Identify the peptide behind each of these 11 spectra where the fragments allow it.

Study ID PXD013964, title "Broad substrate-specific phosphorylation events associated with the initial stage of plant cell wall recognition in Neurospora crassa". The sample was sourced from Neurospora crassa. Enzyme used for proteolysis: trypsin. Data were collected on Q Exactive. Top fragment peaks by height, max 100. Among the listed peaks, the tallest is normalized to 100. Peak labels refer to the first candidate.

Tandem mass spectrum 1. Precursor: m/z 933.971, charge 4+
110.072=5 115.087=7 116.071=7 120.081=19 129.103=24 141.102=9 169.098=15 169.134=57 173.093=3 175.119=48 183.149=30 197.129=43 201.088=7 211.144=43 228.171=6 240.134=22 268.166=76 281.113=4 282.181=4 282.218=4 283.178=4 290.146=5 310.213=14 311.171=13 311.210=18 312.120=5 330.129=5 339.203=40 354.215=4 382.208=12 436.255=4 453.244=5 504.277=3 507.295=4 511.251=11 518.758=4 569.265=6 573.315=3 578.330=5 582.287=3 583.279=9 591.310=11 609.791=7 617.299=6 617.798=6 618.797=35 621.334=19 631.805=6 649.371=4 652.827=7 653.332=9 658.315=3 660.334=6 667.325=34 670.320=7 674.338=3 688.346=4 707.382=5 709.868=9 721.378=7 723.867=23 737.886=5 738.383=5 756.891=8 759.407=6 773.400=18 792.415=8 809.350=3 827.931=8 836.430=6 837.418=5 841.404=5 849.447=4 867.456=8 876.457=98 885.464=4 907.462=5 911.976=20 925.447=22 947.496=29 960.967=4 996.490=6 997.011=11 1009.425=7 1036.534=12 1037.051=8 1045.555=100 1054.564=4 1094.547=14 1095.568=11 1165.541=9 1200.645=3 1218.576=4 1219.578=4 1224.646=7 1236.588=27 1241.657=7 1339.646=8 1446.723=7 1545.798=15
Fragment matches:
ion	m/z
immonium H	110.072
int(AP-CO)	141.102
int(AP)	169.098
int(VP-CO)	169.134
int(EA-CO)	173.093
y1	175.119
int(VP)	197.129
int(EA)	201.088
b2-NH3	211.144
b2	228.171
int(AAP)	240.134
b3-NH3	268.166
int(APL)	282.181
y2	290.146
int(PLV)	310.213
int(AAPA)	311.171
int(EAE-H2O)	312.120
int(EAE)	330.129
int(PVAA)	339.203
b4-H2O	382.208
int(PVAAP)	436.255
y4	504.277
int(PVAAPA)	507.295
int(PAAAAE)	511.251
b10²⁺	518.758
b11²⁺	583.279
y5	591.310
b12-H2O²⁺	609.791
y18³⁺	617.299
b12²⁺	618.797
y12-H3PO4²⁺	621.334
b13-H2O²⁺	658.315
y6-H3PO4	660.334
b13²⁺	667.325
y12²⁺	670.320
b7	707.382
y14-H3PO4²⁺	721.378
b14²⁺	723.867
y15-H3PO4²⁺	756.891
y7-H3PO4	759.407
b15²⁺	773.400
y16-H3PO4²⁺	792.415
y17-H3PO4²⁺	827.931
b8	836.430
y16²⁺	841.404
y18-H3PO4²⁺	876.457
b9	907.462
y19-H3PO4²⁺	911.976
y18²⁺	925.447
y20-H3PO4²⁺	947.496
y19²⁺	960.967
y20²⁺	996.490
y22-H3PO4²⁺	1045.555
y22²⁺	1094.547
b11	1165.541
b12-H2O	1218.576
b12-H2O M+1	1219.578
b12	1236.588
y12-H3PO4	1241.657
y12	1339.646
b14	1446.723
b15	1545.798
Peptide candidates: {"VKGDLGHEAEEAPLVPVAAPAAAAEPAASRVS(ph)STLDR": "85%", "VKGDLGHEAEEAPLVPVAAPAAAAEPAAS(ph)RVSSTLDR": "5%"}
Precursor neutral mass: 3731.855 Da

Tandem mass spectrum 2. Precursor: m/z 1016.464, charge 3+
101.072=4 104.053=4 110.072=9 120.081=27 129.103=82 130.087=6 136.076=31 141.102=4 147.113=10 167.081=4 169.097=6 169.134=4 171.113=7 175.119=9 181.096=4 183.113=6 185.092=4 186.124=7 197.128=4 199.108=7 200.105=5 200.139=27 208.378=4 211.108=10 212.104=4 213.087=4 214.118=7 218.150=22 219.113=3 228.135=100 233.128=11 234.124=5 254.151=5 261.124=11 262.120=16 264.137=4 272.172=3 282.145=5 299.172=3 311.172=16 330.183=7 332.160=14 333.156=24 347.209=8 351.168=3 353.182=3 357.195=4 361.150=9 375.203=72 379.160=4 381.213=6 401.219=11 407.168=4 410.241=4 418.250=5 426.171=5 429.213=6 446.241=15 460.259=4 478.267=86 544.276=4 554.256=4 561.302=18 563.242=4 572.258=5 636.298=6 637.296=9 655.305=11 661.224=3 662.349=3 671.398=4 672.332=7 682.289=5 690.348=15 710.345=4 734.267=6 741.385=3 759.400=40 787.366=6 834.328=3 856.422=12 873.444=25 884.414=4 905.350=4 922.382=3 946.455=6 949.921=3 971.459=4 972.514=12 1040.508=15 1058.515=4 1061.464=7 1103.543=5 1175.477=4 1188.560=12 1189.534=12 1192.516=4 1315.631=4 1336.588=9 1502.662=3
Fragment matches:
ion	m/z
immonium H	110.072
immonium F	120.081
y1-H2O	129.103
y1-NH3	130.087
immonium Y	136.076
y1	147.113
int(PS-H2O)	167.081
int(TP-CO)	171.113
int(TP-H2O)	181.096
int(PS)	185.092
int(TP)	199.108
a2	200.139
b2-NH3	211.108
int(PD)	213.087
y2	218.150
int(FA)	219.113
b2	228.135
int(PY-CO)	233.128
int(NF-CO)	234.124
int(PY)	261.124
int(NF)	262.120
int(PPS-H2O)	264.137
int(PPS)	282.145
int(FPS)	332.160
int(NFA)	333.156
a3	347.209
int(PPSA)	353.182
b3-H2O	357.195
b3	375.203
y3	381.213
int(PGHD)	407.168
int(KPPS)	410.241
b4-NH3	429.213
b4	446.241
y4-H2O	460.259
y4	478.267
int(PPSASN)	554.256
int(PSPS(ph)PD)	661.224
y6-H2O	672.332
y6	690.348
y8-H3PO4	856.422
b19-H2O²⁺	946.455
y10-H3PO4	1040.508
y24-H3PO4²⁺	1188.560
y13-H3PO4	1315.631
Peptide candidates: {"INFAKPPSASNTPGHDGAFPSPS(ph)PDPYAK": "70%", "INFAKPPSASNTPGHDGAFPS(ph)PSPDPYAK": "15%"}
Precursor neutral mass: 3046.370 Da

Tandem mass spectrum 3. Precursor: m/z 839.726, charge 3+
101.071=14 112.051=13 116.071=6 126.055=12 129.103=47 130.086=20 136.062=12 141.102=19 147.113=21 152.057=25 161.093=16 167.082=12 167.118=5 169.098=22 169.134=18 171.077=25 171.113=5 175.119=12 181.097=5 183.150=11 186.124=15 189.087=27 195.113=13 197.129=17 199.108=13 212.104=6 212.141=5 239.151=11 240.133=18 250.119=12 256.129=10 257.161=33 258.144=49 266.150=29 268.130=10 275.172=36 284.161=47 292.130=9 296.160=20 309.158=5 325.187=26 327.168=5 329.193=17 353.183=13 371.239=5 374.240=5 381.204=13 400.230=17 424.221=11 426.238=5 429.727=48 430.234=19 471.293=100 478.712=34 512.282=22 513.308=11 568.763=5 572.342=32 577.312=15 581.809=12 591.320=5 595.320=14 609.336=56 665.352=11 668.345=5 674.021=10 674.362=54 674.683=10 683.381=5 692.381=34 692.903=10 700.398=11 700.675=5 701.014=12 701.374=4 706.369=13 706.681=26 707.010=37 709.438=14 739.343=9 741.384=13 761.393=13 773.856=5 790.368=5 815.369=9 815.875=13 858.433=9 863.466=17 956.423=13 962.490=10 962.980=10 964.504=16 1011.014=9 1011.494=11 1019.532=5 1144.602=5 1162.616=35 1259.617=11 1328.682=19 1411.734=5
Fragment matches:
ion	m/z
immonium Q	101.071
y1-H2O	129.103
y1-NH3	130.086
y1	147.113
b2-H3PO4	171.077
int(PAS)	256.129
y2-H2O	257.161
y2-NH3	258.144
int(PPA)	266.150
y2	275.172
b3-H3PO4	284.161
int(QTP-H2O)	309.158
int(PVQ)	325.187
int(QTP)	327.168
int(PPAS)	353.183
y3	374.240
int(PPASA)	424.221
int(QTPV)	426.238
y4	471.293
int(PASAGK)	512.282
y5	572.342
y10²⁺	581.809
y6	700.398
y7	863.466
y8	964.504
y19-NH3²⁺	1011.494
y20-H3PO4²⁺	1019.532
y10-H2O	1144.602
y10	1162.616
y12-H3PO4	1328.682
Peptide candidates: {"TS(ph)LPPASAGKTPS(ph)PTTYQTPVQK": "50%", "TS(ph)LPPASAGKT(ph)PSPTTYQTPVQK": "20%", "T(ph)SLPPASAGKTPS(ph)PTTYQTPVQK": "15%", "T(ph)SLPPASAGKT(ph)PSPTTYQTPVQK": "5%"}
Precursor neutral mass: 2516.156 Da

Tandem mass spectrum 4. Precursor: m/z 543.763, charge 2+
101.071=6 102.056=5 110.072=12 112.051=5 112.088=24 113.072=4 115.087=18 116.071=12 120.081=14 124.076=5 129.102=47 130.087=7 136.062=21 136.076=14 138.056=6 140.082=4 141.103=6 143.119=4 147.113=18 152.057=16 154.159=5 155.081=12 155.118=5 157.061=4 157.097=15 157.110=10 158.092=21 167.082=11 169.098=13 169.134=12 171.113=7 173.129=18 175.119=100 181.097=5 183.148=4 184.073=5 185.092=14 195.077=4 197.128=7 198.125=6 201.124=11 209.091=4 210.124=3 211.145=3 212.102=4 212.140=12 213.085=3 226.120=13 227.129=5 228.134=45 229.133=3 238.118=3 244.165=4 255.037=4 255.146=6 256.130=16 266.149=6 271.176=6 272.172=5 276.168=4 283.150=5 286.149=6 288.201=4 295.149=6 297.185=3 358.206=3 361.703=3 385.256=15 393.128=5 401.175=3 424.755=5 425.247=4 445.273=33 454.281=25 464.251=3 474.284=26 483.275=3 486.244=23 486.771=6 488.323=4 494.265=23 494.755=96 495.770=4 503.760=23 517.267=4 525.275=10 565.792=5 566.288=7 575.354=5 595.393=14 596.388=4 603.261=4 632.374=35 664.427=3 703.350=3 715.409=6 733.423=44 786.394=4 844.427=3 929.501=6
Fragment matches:
ion	m/z
immonium R-NH3	112.088
b2-H3PO4	157.061
y1-H2O	157.110
y1-NH3	158.092
y1	175.119
b2	255.037
b3-H3PO4	256.130
y2-NH3	271.176
y2	288.201
y3-NH3	358.206
y4	488.323
y5	575.354
y6	632.374
y7-H2O	715.409
y7	733.423
Peptide candidates: {"SS(ph)VTGSLSLR": "70%", "S(ph)SVTGSLSLR": "30%"}
Precursor neutral mass: 1085.511 Da

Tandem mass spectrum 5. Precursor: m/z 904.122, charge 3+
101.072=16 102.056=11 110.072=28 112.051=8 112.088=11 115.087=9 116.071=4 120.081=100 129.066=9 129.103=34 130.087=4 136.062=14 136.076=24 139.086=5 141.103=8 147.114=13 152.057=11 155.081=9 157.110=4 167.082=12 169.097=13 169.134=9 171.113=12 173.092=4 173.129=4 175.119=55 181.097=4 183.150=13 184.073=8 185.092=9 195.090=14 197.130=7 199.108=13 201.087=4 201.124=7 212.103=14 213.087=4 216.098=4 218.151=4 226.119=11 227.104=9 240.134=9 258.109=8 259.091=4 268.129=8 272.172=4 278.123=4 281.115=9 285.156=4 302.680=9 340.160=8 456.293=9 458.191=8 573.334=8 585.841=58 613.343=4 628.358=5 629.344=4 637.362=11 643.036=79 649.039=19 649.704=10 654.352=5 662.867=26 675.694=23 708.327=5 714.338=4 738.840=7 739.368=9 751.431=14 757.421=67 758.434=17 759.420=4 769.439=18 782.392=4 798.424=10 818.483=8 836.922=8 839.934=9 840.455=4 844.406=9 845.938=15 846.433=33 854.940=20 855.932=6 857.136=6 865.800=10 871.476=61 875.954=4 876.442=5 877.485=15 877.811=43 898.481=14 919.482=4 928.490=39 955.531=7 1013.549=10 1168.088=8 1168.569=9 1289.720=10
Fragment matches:
ion	m/z
a2	101.072
immonium E	102.056
immonium R-NH3	112.088
b2	129.066
y1-H2O	157.110
y1	175.119
b3	258.109
b5	458.191
y5	573.334
y7	757.421
y8-H3PO4	840.455
b18-H3PO4²⁺	928.490
Peptide candidates: {"GAEEAIDPALRGPERPLT(ph)PSPVTTR": "90%"}
Precursor neutral mass: 2709.344 Da

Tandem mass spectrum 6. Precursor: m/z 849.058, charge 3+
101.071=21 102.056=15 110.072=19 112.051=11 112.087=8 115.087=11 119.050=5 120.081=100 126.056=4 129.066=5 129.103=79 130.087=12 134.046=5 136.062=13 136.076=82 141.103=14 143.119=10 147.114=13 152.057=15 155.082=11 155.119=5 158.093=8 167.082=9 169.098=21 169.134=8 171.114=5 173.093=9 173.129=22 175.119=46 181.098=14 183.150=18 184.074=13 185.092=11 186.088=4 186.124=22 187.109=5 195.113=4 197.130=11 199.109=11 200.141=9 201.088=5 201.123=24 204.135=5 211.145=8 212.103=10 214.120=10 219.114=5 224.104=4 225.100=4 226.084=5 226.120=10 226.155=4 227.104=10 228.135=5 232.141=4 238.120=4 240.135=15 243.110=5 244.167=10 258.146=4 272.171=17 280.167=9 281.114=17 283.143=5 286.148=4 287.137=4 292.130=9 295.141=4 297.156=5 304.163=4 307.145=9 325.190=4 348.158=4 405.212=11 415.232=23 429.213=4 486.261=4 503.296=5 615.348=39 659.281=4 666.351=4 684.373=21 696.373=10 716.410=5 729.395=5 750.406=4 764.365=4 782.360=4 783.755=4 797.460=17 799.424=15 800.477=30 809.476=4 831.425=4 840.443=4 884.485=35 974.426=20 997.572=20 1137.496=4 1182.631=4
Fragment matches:
ion	m/z
immonium Q	101.071
immonium E	102.056
immonium H	110.072
immonium R-NH3	112.087
immonium Y	136.076
y1-NH3	158.093
y1	175.119
y2-H2O	286.148
y2-NH3	287.137
y2	304.163
int(M(ox)SL)	348.158
y3	405.212
y5	615.348
b6	659.281
y6-H3PO4	684.373
y6	782.360
y7-H3PO4	797.460
y8-H3PO4	884.485
b9	974.426
y9-H3PO4	997.572
b10	1137.496
y11-H3PO4	1182.631
Peptide candidates: {"SSM(ox)SLHSVEYQNALSLS(ph)PITER": "95%"}
Precursor neutral mass: 2544.152 Da

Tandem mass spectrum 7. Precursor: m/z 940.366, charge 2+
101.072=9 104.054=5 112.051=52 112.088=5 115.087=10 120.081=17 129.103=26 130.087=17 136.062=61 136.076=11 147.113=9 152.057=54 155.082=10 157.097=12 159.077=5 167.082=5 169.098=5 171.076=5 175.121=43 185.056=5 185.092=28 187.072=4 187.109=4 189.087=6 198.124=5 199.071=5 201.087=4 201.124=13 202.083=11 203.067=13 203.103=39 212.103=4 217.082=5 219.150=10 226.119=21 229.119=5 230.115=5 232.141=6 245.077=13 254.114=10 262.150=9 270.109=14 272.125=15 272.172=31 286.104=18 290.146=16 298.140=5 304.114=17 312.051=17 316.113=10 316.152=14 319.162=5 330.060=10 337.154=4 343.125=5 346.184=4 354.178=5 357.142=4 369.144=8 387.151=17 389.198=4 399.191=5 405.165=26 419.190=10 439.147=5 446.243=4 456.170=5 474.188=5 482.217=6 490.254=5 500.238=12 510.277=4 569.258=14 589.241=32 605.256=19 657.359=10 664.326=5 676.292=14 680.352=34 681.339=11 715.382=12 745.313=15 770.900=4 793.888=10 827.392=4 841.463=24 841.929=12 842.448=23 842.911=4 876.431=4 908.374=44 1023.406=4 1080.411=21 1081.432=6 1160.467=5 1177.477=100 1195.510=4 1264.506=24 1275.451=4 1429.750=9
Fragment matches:
ion	m/z
immonium R-NH3	112.088
immonium Y	136.076
y1	175.121
b2-H2O	185.092
b2	203.103
int(PGD)	270.109
b3-H2O	272.125
int(TSD-H2O)	286.104
y2	290.146
int(SDL-H2O)	298.140
int(TSD)	304.114
int(GEE)	316.113
int(SDL)	316.152
int(SPGD)	357.142
b4-H2O	387.151
b4	405.165
y3	419.190
b5-H2O	500.238
y11-H3PO4²⁺	589.241
y5	605.256
y6	676.292
y7-H3PO4	745.313
y8-H3PO4	908.374
y9-H3PO4	1023.406
y10-H3PO4	1080.411
y11-H3PO4	1177.477
y12-H3PO4	1264.506
y11	1275.451
Peptide candidates: {"TTSDLSPGDYS(ph)AGEEDR": "99%"}
Precursor neutral mass: 1878.717 Da

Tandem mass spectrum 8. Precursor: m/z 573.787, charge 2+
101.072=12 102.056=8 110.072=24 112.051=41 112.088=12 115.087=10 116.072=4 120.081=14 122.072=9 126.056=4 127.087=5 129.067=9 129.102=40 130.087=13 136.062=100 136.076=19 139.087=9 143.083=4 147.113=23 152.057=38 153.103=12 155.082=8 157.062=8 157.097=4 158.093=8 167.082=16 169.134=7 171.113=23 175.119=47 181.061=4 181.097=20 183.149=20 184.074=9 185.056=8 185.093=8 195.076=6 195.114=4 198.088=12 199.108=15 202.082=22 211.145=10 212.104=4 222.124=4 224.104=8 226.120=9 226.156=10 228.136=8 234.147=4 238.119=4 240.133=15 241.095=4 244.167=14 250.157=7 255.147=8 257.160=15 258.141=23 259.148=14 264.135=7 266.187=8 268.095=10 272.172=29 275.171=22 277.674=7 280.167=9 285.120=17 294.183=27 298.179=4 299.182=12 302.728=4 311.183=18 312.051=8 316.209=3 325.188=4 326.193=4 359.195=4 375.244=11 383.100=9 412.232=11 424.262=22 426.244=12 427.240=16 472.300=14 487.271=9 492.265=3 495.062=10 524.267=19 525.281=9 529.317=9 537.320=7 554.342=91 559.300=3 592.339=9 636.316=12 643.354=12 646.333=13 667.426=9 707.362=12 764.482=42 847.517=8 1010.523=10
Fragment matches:
ion	m/z
immonium R-NH3	112.088
y1-H2O	129.102
y1-NH3	130.087
y1	147.113
b2-H2O	184.074
b2-NH3	185.056
b2	202.082
y2-H2O	226.156
y2	244.167
y5²⁺	277.674
b3-H3PO4	285.120
int(PGR)	311.183
b3	383.100
y8-H3PO4²⁺	424.262
y5-NH3	537.320
y5	554.342
y6	667.426
y7	764.482
y8-H3PO4	847.517
Peptide candidates: {"SNT(ph)PLPGRPK": "99%"}
Precursor neutral mass: 1145.559 Da

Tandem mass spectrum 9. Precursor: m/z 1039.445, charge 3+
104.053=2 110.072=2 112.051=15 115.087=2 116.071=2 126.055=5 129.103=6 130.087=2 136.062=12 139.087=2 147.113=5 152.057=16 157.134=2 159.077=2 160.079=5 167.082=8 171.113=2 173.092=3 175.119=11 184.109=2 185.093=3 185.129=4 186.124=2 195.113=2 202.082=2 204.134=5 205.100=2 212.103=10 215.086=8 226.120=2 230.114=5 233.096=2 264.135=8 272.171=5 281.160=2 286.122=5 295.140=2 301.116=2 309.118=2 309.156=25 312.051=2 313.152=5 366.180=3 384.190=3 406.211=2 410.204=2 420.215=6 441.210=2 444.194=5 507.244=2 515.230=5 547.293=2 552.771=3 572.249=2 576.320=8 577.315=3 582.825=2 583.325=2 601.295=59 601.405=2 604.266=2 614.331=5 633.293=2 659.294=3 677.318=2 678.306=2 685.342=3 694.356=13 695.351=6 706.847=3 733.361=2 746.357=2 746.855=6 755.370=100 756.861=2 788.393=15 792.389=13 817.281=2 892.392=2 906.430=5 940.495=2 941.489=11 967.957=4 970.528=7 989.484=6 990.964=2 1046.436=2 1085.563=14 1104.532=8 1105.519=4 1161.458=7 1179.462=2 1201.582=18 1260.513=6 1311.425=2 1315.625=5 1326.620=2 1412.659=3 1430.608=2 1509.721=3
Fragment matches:
ion	m/z
immonium M	104.053
a2	157.134
int(SA)	159.077
int(PS-H2O)	167.082
int(AV)	171.113
int(AT)	173.092
y1	175.119
int(PN-CO)	184.109
int(PS)	185.093
b2	185.129
int(PP)	195.113
int(NS)	202.082
int(TM-CO)	205.100
int(PN)	212.103
int(TM-H2O)	215.086
int(TM)	233.096
int(PTN-H2O)	295.140
int(PPN)	309.156
int(PTN)	313.152
int(PPNP)	406.211
int(NPPT)	410.204
y11²⁺	552.771
y12²⁺	601.295
y7-H2O	677.318
y7-NH3	678.306
y14²⁺	706.847
y15-NH3²⁺	746.855
y15²⁺	755.370
y8	792.389
y9	906.430
y11	1104.532
y12	1201.582
y13	1315.625
y15	1509.721
Peptide candidates: {"ALATS(ph)TMSS(ph)PENSAVPPNPPTNPSSASTSR": "20%", "ALAT(ph)STMSS(ph)PENSAVPPNPPTNPSSASTSR": "15%", "ALATST(ph)MSS(ph)PENSAVPPNPPTNPSSASTSR": "10%", "ALATS(ph)TMSSPENS(ph)AVPPNPPTNPSSASTSR": "5%"}
Precursor neutral mass: 3115.313 Da

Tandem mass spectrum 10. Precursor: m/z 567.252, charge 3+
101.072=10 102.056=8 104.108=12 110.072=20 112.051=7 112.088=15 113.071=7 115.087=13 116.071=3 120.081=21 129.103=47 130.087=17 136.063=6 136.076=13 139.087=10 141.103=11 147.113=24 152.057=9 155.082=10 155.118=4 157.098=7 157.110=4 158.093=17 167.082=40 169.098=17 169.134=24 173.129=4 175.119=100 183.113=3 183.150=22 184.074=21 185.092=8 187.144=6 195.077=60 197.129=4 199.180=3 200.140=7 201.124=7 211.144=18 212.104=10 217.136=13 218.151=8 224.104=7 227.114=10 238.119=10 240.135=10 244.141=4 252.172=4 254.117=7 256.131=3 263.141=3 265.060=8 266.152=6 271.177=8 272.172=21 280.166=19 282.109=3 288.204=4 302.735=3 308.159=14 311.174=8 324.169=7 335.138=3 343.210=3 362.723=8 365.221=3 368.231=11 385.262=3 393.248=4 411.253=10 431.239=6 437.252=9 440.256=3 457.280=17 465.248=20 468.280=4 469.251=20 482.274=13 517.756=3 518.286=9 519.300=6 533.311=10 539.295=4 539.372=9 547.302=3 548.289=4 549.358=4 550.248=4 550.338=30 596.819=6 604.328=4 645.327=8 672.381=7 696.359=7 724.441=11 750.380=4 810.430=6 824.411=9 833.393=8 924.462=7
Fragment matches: no assignments
Peptide candidates: unidentified
Precursor neutral mass: 1698.734 Da

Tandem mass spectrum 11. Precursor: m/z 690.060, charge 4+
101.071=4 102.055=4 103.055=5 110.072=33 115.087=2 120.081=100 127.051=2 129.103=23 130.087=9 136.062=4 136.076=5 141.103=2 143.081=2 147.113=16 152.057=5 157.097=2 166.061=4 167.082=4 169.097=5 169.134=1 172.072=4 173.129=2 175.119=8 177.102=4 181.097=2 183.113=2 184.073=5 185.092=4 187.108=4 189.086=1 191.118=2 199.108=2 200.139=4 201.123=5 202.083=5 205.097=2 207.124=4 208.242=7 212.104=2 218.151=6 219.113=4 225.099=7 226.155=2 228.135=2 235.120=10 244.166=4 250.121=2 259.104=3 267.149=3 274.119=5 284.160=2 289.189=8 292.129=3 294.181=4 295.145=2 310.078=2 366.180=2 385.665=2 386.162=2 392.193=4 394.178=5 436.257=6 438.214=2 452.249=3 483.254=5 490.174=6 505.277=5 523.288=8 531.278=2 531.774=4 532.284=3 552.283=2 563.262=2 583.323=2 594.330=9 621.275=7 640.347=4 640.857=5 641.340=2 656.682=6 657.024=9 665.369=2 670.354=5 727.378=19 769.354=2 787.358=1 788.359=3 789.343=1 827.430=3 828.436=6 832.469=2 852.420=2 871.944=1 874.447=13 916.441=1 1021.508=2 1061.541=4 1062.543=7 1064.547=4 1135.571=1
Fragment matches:
ion	m/z
immonium E	102.055
a2	115.087
immonium F	120.081
y1-H2O	129.103
y1-NH3	130.087
b2	143.081
y1	147.113
int(NG)	172.072
int(GF-CO)	177.102
int(PT-H2O)	181.097
int(SN-H2O)	184.073
int(FA-CO)	191.118
int(PT)	199.108
y2-H2O	200.139
y2-NH3	201.123
int(SN)	202.083
int(GF)	205.097
b3-H3PO4	212.104
y2	218.151
int(FA)	219.113
int(NL)	228.135
int(GSN)	259.104
int(FF-CO)	267.149
int(FGS-H2O)	274.119
y3	289.189
int(FGS)	292.129
int(FF)	295.145
b3	310.078
int(FFA)	366.180
y4	436.257
b5-H2O	490.174
b6-H3PO4	523.288
y5	583.323
b7-H3PO4	594.330
b6	621.275
y6	670.354
y7	727.378
b10-H3PO4	852.420
y8	874.447
y9	1021.508
y11	1135.571
Peptide candidates: {"AAS(ph)PTLAGSNLDEGGSNGGFFGSFFAAK": "95%"}
Precursor neutral mass: 2756.211 Da